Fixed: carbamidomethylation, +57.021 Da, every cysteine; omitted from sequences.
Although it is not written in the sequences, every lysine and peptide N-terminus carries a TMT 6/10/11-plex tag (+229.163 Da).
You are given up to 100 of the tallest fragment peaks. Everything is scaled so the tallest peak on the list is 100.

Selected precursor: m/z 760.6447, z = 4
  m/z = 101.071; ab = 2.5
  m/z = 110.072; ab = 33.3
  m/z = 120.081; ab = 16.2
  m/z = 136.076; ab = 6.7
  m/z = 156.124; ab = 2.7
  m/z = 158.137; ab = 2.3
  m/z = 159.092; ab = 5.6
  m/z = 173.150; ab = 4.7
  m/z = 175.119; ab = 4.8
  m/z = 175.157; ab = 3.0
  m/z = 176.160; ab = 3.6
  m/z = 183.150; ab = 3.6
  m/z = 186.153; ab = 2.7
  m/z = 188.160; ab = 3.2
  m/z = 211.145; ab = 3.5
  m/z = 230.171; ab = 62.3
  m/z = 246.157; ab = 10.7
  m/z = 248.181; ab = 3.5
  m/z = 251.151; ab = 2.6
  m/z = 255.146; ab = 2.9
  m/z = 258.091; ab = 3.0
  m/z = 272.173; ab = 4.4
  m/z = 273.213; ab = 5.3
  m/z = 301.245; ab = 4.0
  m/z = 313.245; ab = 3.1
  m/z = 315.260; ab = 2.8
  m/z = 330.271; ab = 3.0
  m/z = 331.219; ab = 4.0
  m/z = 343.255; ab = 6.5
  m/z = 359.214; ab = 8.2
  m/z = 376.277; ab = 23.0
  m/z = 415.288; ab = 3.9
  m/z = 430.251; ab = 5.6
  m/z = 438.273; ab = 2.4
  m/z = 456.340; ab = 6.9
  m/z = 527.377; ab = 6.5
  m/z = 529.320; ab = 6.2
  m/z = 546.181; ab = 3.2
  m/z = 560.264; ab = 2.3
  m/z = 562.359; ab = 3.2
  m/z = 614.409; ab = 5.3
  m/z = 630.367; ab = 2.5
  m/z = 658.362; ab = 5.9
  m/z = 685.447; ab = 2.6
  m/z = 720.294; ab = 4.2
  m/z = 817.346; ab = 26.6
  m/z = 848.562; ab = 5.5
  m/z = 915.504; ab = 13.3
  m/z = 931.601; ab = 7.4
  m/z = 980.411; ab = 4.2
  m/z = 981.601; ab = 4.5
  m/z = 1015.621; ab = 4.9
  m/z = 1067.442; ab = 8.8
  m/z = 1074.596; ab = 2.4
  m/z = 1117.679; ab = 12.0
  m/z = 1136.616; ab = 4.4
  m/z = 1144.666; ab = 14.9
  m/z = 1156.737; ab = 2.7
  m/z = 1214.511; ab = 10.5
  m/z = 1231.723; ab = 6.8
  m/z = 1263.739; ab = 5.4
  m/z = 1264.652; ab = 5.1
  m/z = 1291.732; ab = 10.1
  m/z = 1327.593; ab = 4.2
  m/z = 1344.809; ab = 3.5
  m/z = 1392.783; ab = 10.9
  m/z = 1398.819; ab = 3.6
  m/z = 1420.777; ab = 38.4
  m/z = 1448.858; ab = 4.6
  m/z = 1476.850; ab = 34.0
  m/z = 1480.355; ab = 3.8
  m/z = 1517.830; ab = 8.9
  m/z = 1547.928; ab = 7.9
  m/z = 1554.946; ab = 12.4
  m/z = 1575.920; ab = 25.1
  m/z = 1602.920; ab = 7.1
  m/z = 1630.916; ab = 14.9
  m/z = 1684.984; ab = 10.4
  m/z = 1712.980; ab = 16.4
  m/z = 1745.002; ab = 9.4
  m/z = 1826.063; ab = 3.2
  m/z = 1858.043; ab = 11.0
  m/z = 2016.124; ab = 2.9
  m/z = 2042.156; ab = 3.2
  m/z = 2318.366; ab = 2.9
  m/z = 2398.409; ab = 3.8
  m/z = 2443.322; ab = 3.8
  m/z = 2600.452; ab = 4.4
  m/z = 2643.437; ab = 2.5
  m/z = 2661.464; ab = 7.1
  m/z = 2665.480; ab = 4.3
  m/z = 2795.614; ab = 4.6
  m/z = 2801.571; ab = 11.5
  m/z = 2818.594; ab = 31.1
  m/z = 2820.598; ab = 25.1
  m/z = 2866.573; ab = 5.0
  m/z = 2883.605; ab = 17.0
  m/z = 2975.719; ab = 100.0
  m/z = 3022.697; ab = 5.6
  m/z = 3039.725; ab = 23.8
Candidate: LLASADDFGKVHLFSYPCCQPR
Match confidence: firm, 99%
Lower-ranked matches: none
PTMs: only the fixed ones
Calculated monoisotopic mass: 3038.5512 Da
Intensity explained: 37%
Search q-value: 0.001
Protein's organism: Homo sapiens
Precursor neutral mass: 3038.550 Da
Residues whose order the peaks leave open: F8-K10, C19-Q20
Annotation:
230.171  tag ion
1476.850  b10
110.072  imm H
817.346  y6
1575.920  b11
1712.980  b12
120.081  imm F
915.504  b7
1214.511  y9
1684.984  a12
1067.442  y8
1547.928  a11
456.340  b2
136.076  imm Y
527.377  b3
343.255  b1
614.409  b4
175.119  y1
1448.858  a10
272.173  y2
980.411  y7
720.294  y5
1327.593  y10
546.181  int. PCCQ
2042.156  b15-H2O
1826.063  b13
562.359  int. FGK
255.146  y2-NH3
315.260  a1
685.447  b5
101.071  imm Q
560.264  y4

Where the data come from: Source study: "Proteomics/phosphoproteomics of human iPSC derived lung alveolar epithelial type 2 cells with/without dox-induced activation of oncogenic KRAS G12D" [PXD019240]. Sample from Homo sapiens. Sample details: strain: iPSC line with NKX2-1 GFP and SFTPC tdTomato reporters; material: iPSC-derived alveolar epithelial type 2 cells; genotype: doxycycline-inducible KRAS G12D in AAVS1; extract: whole proteome; tmt mix: doxycycline vs vehicle. The digest was prepared with trypsin. Measurements were performed with Q Exactive HF-X as the instrument. Note that fragments of known charge are reported as if singly charged.